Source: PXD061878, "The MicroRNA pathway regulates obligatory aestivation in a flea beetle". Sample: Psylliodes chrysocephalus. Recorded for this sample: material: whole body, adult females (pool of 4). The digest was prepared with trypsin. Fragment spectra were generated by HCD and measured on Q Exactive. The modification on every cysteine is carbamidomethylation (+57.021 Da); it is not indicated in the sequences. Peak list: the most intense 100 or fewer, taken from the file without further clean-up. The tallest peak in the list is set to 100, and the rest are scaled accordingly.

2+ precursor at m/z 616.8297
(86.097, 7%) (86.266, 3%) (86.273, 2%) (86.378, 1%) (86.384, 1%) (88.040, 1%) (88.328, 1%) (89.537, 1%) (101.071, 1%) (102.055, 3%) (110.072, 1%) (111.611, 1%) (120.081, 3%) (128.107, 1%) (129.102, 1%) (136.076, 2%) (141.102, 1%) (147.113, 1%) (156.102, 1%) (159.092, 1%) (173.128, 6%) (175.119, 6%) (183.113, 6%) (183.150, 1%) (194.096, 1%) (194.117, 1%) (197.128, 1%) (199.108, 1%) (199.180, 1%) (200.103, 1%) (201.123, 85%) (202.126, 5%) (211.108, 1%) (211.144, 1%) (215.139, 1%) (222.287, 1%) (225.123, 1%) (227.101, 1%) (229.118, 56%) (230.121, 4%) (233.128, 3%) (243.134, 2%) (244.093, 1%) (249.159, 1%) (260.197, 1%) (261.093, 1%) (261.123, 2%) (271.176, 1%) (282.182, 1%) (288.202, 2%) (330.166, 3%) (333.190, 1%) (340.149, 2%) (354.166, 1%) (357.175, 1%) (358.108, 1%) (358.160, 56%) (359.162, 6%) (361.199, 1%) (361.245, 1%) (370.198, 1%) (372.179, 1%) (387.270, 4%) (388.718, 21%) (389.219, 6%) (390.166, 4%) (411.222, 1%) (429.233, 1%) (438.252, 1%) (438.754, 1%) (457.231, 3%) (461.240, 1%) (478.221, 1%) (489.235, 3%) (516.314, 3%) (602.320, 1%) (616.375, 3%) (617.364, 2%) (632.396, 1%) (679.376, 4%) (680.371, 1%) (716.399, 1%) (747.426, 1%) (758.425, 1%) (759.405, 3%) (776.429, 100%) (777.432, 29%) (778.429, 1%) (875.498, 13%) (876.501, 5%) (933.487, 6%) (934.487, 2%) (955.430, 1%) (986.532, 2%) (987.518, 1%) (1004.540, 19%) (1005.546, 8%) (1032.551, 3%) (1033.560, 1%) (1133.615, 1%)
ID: DIEVPYEVLR
Match confidence: almost certain
Molecular formula: C56H89N13O18
Calculated mass: 1231.6449 Da
Precursor error: -0.0 ppm
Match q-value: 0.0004
Protein match: Sulfhydryl oxidase (PSYICH_LOCUS12, A0A9P0CI35)
Residues: 275-284
Organism: Psylliodes chrysocephalus
Neutral mass: 1231.645 Da
Peak annotations: 86.10 [immonium L/I], 88.04 [a1], 102.06 [immonium E], 136.08 [immonium Y], 175.12 [y1], 197.13 [internal VP], 201.12 [a2], 202.13 [a2 M+1], 211.11 [b2-H2O], 215.14 [internal IE-CO], 225.12 [internal IE-H2O], 229.12 [b2], 230.12 [b2 M+1], 233.13 [internal PY-CO], 243.13 [internal IE], 261.12 [internal PY], 271.18 [y2-NH3], 288.20 [y2], 330.17 [a3], 340.15 [b3-H2O], 358.16 [b3], 359.16 [b3 M+1], 387.27 [y3], 388.72 [y6 2+], 389.22 [y6 2+ M+1], 390.17 [internal PYE], 429.23 [a4], 438.25 [y7 2+], 438.75 [y7 2+ M+1], 457.23 [b4], 489.24 [internal EVPY], 516.31 [y4], 602.32 [internal PYEVL], 679.38 [y5], 758.43 [y6-H2O], 759.41 [y6-NH3], 776.43 [y6], 777.43 [y6 M+1], 778.43 [y6 M+2], 875.50 [y7], 876.50 [y7 M+1], 986.53 [y8-H2O], 987.52 [y8-NH3], 1004.54 [y8], 1005.55 [y8 M+1]